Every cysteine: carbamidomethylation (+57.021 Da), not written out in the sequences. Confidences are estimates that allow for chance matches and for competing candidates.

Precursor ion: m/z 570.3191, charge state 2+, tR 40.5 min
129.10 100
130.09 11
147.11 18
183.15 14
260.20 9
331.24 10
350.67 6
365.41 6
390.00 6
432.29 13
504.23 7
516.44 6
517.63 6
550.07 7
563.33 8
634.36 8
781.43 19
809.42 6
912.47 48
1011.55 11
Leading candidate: KVMFAMTAIK (0.99)
Cleavages seen: 9 of 9
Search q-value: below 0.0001
Measured neutral mass: 1138.624 Da
Stretches of unproven order: none
Peak annotations:
y1-H2O	129.10
y1-NH3	130.09
y1	147.11
y2	260.20
y3	331.24
y4	432.29
y5	563.33
y6	634.36
y7	781.43
b7	809.42
y8	912.47
y9	1011.55

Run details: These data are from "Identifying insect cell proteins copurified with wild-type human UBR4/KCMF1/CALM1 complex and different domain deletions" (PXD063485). This one is from Trichoplusia ni. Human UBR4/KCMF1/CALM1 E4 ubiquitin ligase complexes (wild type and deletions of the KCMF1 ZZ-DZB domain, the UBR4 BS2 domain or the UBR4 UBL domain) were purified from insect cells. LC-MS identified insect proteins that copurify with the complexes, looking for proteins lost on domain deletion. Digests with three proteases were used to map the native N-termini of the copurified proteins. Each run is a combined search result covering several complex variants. The sample: strain: High Five cells; material: purified recombinant human UBR4/KCMF1/CALM1 complex with copurified insect proteins; extract: HisTrap affinity and size-exclusion purification. Protein digestion was performed with trypsin. MS2 spectra: HCD, acquired on Orbitrap Exploris 480.